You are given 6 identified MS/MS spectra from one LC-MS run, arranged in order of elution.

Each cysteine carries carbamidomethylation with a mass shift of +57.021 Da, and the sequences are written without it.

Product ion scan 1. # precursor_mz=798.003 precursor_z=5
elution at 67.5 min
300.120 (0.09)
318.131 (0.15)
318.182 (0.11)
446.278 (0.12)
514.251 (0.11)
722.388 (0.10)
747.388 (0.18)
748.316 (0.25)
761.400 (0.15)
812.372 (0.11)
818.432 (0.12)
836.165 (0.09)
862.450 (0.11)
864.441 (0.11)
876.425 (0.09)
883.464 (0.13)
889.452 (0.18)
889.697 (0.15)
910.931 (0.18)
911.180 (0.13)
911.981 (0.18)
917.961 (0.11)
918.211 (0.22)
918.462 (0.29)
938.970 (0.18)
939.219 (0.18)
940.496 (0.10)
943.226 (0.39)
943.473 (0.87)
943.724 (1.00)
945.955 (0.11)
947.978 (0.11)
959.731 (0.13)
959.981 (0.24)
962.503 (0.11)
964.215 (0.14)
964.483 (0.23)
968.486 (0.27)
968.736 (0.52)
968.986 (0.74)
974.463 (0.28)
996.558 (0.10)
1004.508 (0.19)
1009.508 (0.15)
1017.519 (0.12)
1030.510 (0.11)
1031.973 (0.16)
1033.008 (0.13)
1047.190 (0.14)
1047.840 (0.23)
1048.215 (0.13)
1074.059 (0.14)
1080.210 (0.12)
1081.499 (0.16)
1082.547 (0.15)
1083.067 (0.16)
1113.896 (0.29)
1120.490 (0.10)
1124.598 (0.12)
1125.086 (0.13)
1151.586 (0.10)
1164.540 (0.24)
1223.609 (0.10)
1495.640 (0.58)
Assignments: 446.278 (y3 +WIK), 761.400 (y5 +WE), 876.425 (y6 +D), 1120.490 (y8 +ED), 1495.640 (y11 +PYD), 748.316 (y11^2), 812.372 (y12^2 +K), 945.955 (y15^2 +PGL), 974.463 (y16^2 +G), 1031.973 (y17^2 +D), 1081.499 (y18^2 +V), 1047.190 (y26^3), 1080.210 (y27^3 +V), 1113.896 (y28^3 +T), 1151.586 (y29^3 +I), 1223.609 (y31^3 +DT), 862.450 (b15^2), 911.981 (b16^2 +V), 1124.598 (b21^2), 514.251 (b5-18), 300.120 (internal-TTD-18), 318.131 (internal-TTD)
Best hit: ITTDTITVNHFRPNLVVDGPGLKPYDEDDWEWIK picked at isotope +2 [secure]
Chemical formula: C182H271N45O56
Backbone bonds with an ion: 17 of 33
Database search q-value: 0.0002
Species: Psylliodes chrysocephalus
Neutral mass: 3984.979 Da (M+2 peak)

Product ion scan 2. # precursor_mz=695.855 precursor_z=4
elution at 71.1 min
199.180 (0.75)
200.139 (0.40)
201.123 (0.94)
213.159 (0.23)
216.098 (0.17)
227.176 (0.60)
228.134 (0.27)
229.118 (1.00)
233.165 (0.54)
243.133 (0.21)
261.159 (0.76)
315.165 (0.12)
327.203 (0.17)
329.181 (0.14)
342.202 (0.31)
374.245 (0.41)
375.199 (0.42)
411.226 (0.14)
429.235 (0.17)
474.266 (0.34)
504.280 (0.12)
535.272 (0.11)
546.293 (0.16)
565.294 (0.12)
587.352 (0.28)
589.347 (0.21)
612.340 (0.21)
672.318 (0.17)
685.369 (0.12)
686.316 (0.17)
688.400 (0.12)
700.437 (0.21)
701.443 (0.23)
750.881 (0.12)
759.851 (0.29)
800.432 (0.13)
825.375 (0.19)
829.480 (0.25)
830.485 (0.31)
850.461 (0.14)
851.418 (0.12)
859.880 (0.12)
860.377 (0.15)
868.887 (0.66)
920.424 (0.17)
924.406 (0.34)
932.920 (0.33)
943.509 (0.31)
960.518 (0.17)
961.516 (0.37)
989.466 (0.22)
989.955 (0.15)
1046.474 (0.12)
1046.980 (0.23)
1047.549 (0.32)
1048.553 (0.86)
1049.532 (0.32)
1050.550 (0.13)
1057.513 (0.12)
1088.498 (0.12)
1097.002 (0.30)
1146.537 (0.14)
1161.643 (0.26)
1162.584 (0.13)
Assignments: 535.272 (y5), 1057.513 (y9), 686.316 (y12^2 +NAE), 759.851 (y13^2 +F), 825.375 (y14^2 +M), 868.887 (y15^2 +S), 932.920 (y16^2 +Q), 989.466 (y17^2 +L), 1046.474 (y18^2 +N), 1097.002 (y19^2 +T), 1146.537 (y20^2 +V), 851.418 (y22^3 +FL), 227.176 (b2 +IL), 374.245 (b3 +F), 200.139 (y2-18), 201.123 (y2-17), 859.880 (y15-18^2), 860.377 (y15-17^2), 924.406 (y16-17^2), 1088.498 (y19-17^2), 199.180 (a2), 315.165 (internal-VTN), 329.181 (internal-TNL), 1046.980 (y18^2 isotope)
Best hit: ILFLVTNLQSMFNAEHTFHTESAK picked at isotope +2 [secure]
Chemical formula: C126H192N32O37S
Backbone bonds with an ion: 13 of 23
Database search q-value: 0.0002
Species: Psylliodes chrysocephalus
Neutral mass: 2779.391 Da (M+2 peak)

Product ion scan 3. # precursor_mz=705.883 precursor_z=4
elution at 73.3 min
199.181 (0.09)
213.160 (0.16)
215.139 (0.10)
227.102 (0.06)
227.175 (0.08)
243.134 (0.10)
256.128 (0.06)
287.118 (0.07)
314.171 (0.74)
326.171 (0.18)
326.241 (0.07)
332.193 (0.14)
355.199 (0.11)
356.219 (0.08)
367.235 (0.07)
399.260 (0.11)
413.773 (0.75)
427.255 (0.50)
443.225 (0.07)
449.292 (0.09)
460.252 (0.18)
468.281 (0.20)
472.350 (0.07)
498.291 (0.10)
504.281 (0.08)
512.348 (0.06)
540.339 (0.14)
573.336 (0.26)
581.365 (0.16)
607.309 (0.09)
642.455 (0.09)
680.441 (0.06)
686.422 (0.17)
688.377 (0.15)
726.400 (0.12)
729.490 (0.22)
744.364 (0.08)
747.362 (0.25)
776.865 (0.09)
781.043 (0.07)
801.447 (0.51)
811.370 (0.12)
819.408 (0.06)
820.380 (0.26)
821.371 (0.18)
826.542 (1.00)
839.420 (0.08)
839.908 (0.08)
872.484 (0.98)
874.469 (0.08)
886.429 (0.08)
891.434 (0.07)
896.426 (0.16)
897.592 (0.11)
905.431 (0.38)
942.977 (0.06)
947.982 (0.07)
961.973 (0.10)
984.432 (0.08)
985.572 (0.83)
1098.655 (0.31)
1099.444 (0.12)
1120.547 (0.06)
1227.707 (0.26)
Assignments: 472.350 (y4), 642.455 (y6 +AV), 729.490 (y7 +S), 826.542 (y8 +P), 413.773 (y8^2), 449.292 (y9^2 +A), 504.281 (b4), 821.371 (b7 +SDD), 984.432 (b8 +Y), 776.865 (b13^2), 820.380 (b14^2 +S), 905.431 (b16^2 +LG), 961.973 (b17^2 +L), 811.370 (b14-18^2), 896.426 (b16-18^2), 256.128 (internal-APS), 326.171 (internal-PLD), 326.241 (internal-VLI), 355.199 (internal-PSAV), 468.281 (internal-PSAVL), 581.365 (internal-PSAVLI)
Best hit: KIFDSDDYDKPLDSLGLAPSAVLIVK picked at isotope +1 [probable]
Chemical formula: C129H207N29O41
Backbone bonds with an ion: 11 of 25
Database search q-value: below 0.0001
Species: Psylliodes chrysocephalus
Neutral mass: 2819.503 Da (M+1 peak)

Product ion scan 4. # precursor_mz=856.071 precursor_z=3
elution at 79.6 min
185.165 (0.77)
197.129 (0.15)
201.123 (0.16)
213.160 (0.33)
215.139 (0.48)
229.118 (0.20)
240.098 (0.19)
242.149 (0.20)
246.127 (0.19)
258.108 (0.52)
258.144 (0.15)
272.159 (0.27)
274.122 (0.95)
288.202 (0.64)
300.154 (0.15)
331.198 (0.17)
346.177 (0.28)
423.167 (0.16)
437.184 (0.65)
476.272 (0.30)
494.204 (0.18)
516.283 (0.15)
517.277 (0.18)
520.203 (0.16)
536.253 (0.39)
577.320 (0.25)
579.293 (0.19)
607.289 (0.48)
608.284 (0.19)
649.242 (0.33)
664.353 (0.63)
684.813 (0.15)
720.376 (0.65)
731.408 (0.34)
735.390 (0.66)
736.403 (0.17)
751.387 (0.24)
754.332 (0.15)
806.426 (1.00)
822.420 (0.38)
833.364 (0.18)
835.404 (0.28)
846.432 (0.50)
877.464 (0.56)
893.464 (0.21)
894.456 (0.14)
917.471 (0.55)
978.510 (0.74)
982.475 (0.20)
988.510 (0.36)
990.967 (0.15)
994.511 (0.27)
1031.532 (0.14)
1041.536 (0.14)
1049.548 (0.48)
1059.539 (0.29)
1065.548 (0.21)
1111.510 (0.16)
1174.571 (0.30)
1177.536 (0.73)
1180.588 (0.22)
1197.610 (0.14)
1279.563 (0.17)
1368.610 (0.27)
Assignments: 288.202 (y2 +LR), 517.277 (y4 +ND), 731.408 (y6 +TI), 846.432 (y7 +D), 917.471 (y8 +A), 988.510 (y9 +A), 1059.539 (y10 +A), 1174.571 (y11 +D), 822.420 (y15^2), 990.967 (y17^2 +WE[Cation:Na]), 1177.536 (y21^2), 213.160 (b2 +LV), 1279.563 (b11), 1041.536 (y10-18), 185.165 (a2), 258.108 (internal-DAA), 300.154 (internal-IDA)
Best hit: LVGSNDWENLEIDAAADTINDLR plus a sodium ion in place of a proton (+21.982 Da), site not determined [probable]
Species: Psylliodes chrysocephalus
Neutral mass: 2565.191 Da

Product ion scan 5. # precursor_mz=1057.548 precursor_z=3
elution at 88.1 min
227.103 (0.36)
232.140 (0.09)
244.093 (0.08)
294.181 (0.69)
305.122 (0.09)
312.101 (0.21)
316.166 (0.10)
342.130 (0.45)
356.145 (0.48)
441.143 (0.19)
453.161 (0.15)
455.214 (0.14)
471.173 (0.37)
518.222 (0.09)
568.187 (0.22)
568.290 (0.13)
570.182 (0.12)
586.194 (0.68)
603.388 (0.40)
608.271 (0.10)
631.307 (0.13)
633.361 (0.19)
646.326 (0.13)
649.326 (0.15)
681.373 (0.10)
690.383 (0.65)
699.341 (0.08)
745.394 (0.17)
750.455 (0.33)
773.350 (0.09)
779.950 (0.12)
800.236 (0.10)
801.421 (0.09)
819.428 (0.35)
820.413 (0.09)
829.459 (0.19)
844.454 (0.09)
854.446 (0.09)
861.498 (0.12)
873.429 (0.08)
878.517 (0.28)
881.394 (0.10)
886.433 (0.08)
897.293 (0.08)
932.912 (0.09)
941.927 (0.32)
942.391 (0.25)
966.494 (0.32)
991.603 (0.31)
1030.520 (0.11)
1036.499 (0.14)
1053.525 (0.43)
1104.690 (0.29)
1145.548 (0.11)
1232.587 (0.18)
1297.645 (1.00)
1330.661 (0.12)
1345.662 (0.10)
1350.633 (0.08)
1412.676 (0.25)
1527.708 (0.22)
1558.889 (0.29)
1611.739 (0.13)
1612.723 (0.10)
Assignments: 294.181 (y2 +FK), 603.388 (y5 +PLV), 750.455 (y6 +F), 878.517 (y7 +Q), 991.603 (y8 +I), 1104.690 (y9 +L), 1558.889 (y13), 779.950 (y13^2), 1611.739 (b15), 861.498 (y7-17), 699.341 (b7-18), 873.429 (b9-18), 1350.633 (b13-18), 342.130 (internal-PED), 356.145 (internal-EPE), 455.214 (internal-PEDI), 471.173 (internal-EPED)
Best hit: ISVCGSISSYNSINEPEDILIQFPLVFK picked at isotope +1 [probable]
Chemical formula: C144H225N33O45S
Backbone bonds with an ion: 7 of 27
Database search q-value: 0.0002
Species: Psylliodes chrysocephalus
Neutral mass: 3169.622 Da (M+1 peak)

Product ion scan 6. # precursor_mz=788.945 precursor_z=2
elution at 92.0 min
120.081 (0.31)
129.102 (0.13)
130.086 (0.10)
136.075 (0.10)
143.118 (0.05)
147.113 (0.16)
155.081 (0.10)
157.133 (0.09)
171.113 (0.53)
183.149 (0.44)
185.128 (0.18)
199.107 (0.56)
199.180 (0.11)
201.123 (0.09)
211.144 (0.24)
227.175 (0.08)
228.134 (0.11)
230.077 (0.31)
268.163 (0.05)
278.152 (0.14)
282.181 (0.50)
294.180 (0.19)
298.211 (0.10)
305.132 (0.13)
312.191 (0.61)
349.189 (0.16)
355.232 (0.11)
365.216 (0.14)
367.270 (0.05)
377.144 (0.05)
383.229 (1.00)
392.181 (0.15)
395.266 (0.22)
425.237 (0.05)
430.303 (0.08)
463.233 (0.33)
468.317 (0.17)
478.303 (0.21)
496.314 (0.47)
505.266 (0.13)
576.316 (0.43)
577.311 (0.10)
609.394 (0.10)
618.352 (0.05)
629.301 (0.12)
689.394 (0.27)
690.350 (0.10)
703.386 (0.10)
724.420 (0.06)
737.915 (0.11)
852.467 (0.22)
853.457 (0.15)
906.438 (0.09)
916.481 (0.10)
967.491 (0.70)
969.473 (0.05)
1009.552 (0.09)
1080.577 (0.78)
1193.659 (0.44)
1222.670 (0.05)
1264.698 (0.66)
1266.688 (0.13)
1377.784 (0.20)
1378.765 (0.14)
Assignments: 147.113 (y1 +K), 278.152 (y2 +M), 349.189 (y3 +A), 463.233 (y4 +N), 576.316 (y5 +L), 689.394 (y6 +I), 852.467 (y7 +Y), 967.491 (y8 +D), 1080.577 (y9 +I), 1193.659 (y10 +L), 1264.698 (y11 +A), 1377.784 (y12 +I), 737.915 (y13^2 +P), 199.107 (b2 +TP), 312.191 (b3 +I), 383.229 (b4 +A), 496.314 (b5 +L), 609.394 (b6 +I), 724.420 (b7 +D), 129.102 (y1-18), 130.086 (y1-17), 294.180 (b3-18), 365.216 (b4-18), 478.303 (b5-18), 171.113 (a2), 355.232 (a4), 468.317 (a5), 157.133 (internal-IA-28), 183.149 (internal-PI-28), 185.128 (internal-IA), 199.180 (internal-LI-28), 211.144 (internal-PI), 227.175 (internal-LI), 228.134 (internal-LN), 282.181 (internal-PIA), 298.211 (internal-IAL), 392.181 (internal-IDY), 395.266 (internal-PIAL), 505.266 (internal-LIDY), 136.075 (imm. Y)
Best hit: TPIALIDYILNAMK picked at isotope +1 [secure]
Chemical formula: C73H122N16O20S
Backbone bonds with an ion: 13 of 13
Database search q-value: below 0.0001
Species: Psylliodes chrysocephalus
Neutral mass: 1575.875 Da (M+1 peak)

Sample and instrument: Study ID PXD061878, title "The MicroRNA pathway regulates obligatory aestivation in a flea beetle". The sample is from Psylliodes chrysocephalus. The sample: material: whole body, adult females (pool of 4). Proteolysis was carried out with trypsin. The spectra come from Q Exactive, and fragmentation was by HCD.